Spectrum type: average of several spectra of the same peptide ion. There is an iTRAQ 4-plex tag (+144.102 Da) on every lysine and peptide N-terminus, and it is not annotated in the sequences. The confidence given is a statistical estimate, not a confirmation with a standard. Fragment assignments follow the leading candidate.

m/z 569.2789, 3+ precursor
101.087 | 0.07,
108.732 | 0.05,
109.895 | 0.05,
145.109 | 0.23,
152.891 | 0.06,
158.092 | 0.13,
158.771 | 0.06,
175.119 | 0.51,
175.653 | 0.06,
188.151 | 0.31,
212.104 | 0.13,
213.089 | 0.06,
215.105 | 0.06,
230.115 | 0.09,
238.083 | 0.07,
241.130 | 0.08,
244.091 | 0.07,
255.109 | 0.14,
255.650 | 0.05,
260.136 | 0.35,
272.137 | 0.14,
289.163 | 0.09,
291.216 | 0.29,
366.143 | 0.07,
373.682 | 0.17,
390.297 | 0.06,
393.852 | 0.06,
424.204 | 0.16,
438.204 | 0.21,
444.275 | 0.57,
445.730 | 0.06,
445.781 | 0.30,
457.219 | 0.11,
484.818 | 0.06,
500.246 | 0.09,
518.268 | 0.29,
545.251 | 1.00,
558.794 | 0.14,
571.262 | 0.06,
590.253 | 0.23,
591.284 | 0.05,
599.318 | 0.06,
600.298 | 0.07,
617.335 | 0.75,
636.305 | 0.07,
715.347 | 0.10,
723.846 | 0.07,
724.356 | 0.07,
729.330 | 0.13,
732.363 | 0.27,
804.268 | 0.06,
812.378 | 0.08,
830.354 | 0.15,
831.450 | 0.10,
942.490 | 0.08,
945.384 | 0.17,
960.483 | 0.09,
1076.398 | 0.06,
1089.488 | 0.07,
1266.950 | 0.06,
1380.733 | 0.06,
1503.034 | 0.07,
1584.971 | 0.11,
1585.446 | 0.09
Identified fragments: 145.109 -> cleaved tag; 158.092 -> y1-NH3; 175.119 -> y1; 212.104 -> internal-TQ-H2O; 215.105 -> internal-VD; 230.115 -> internal-TQ; 260.136 -> b1; 272.137 -> y2-NH3; 289.163 -> y2; 373.682 -> b5 2+; 438.204 -> b6 2+; 457.219 -> b3-H2O; 500.246 -> internal-DREV; 518.268 -> y4; 545.251 -> b8 2+; 558.794 -> y9 2+; 590.253 -> b4; 599.318 -> y5-H2O; 617.335 -> y5; 636.305 -> b10-H2O 2+; 715.347 -> y6-NH3; 723.846 -> y12 2+; 724.356 -> y12 2+ isotope; 729.330 -> b5-NH3; 732.363 -> y6; 960.483 -> y8; 1089.488 -> b8
Match: DQSDREVDVTQNR
Probability: 0.99
Modified residues: only the fixed ones
Theoretical neutral mass: 1704.8149 Da
Explained intensity: 58%
Bonds covered: 9 of 12
Protein match: Protein disulfide isomerase pTAC5, chloroplastic (PTAC5, A1A6M1)
Residues: 285-297
Taxon: Arabidopsis thaliana

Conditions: The biological source of the sample is Arabidopsis thaliana. Fragmentation technique: HCD.